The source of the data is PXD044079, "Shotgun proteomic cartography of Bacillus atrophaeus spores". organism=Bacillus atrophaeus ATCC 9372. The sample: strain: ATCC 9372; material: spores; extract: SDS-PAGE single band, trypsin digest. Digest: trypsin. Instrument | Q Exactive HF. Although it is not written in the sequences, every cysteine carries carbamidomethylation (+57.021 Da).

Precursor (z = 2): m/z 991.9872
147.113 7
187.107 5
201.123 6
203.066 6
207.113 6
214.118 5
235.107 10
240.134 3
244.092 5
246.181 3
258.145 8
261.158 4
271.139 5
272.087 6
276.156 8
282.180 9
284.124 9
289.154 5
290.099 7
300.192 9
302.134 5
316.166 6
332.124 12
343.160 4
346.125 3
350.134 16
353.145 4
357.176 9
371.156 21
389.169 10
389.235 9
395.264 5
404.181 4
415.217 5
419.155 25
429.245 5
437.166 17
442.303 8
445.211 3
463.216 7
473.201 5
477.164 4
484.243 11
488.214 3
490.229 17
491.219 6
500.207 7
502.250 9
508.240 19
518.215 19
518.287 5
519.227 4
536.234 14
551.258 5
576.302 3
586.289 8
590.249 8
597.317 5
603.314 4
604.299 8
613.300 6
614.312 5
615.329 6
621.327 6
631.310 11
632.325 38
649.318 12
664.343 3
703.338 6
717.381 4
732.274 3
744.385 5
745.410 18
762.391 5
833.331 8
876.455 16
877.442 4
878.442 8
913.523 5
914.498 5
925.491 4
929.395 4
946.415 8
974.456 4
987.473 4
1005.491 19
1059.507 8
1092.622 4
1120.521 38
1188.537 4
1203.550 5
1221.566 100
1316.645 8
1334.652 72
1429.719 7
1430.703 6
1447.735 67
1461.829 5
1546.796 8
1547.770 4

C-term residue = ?
Lysine, K.

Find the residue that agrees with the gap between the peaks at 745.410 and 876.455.
Difference 131.045, in line with methionine (M) (residue mass 131.040).

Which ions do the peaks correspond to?
147.11: y1 +K; 276.16: y2 +E; 389.24: y3 +I; 518.29: y4 +E; 632.33: y5 +N; 745.41: y6 +I; 876.46: y7 +M; 1005.49: y8 +E; 1120.52: y9 +D; 1221.57: y10 +T; 1334.65: y11 +L; 1447.74: y12 +L; 1546.80: y13 +V; 235.11: b2 +FS; 350.13: b3 +D; 437.17: b4 +S; 536.23: b5 +V; 649.32: b6 +L; 258.15: y2-H2O; 614.31: y5-H2O; 987.47: y8-H2O; 1203.55: y10-H2O; 1316.65: y11-H2O; 1429.72: y12-H2O; 1430.70: y12-NH3; 332.12: b3-H2O; 419.16: b4-H2O; 631.31: b6-H2O; 744.39: b7-H2O; 207.11: a2; 508.24: a5; 621.33: a6; 187.11: int(SV); 203.07: int(SD); 244.09: int(NE); 272.09: int(SDS-H2O); 282.18: int(SVL-H2O); 284.12: int(DSV-H2O); 290.10: int(SDS); 300.19: int(SVL); 302.13: int(DSV); 346.13: int(TDE); 357.18: int(INE); 389.17: int(SDSV); 415.22: int(DSVL); 477.16: int(TDEM); 488.21: int(EMIN)

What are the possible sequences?
1. FSDSVLLTDEMINEIEK	almost certain

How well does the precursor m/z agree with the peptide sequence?
From the calculated m/z, 991.9850, an error of +2.2 ppm follows.

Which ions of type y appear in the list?
y1, y2, y3, y4, y5, y6, y7, y8, y9, y10, y11, y12 and y13.